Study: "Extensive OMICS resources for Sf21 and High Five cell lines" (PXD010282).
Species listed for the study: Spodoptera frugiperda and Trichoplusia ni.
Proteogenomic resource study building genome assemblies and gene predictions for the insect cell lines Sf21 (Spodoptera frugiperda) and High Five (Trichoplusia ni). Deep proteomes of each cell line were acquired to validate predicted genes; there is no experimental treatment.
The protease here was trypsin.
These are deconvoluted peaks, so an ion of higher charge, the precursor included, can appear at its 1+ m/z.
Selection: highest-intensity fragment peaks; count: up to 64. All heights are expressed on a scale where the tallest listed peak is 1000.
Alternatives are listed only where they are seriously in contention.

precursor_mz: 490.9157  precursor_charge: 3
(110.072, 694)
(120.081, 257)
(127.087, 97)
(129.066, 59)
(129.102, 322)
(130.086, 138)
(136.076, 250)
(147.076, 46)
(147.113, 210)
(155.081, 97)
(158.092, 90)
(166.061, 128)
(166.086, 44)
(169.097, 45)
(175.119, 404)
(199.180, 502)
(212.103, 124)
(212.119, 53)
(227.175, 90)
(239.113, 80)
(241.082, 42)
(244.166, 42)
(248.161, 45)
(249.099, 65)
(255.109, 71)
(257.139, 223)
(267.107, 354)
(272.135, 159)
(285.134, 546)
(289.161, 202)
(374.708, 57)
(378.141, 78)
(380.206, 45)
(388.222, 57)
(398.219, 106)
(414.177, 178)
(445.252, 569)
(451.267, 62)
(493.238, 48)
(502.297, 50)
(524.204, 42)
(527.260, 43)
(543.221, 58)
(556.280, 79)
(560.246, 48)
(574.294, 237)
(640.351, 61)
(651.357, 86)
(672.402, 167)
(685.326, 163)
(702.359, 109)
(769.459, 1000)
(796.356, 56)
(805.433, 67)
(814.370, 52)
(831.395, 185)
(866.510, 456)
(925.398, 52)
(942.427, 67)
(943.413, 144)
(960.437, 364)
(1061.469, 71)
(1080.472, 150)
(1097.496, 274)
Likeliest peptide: LLFHEEQEGVNR
Posterior probability: 0.99
Also possible: none close
Modified residues: none | Calculated mass: 1469.7263 Da | Intensity explained: 60% | Cleavages seen: 9 of 11 | Measured neutral mass: 1469.725 Da | Stretches of unproven order: G9-V10
Explained peaks: 110.072 [Imm-H], 445.252 [y4], 285.134 [internal-FH], 199.180 [a2], 175.119 [y1], 960.437 [y8], 267.107 [internal-HE], 1097.496 [y9], 120.081 [Imm-F], 574.294 [y5], 257.139 [internal-FH-CO], 289.161 [y2], 831.395 [y7], 414.177 [internal-FHE], 685.326 [y6-NH3], 272.135 [y2-NH3], 1080.472 [y9-NH3], 943.413 [y8-NH3], 702.359 [y6], 398.219 [internal-LFH], 158.092 [y1-NH3], 227.175 [b2], 239.113 [internal-HE-CO], 556.280 [y5-H2O], 942.427 [y8-H2O], 249.099 [internal-HE-H2O], 640.351 [b5], 543.221 [internal-FHEE], 814.370 [y7-NH3], 527.260 [internal-LFHE]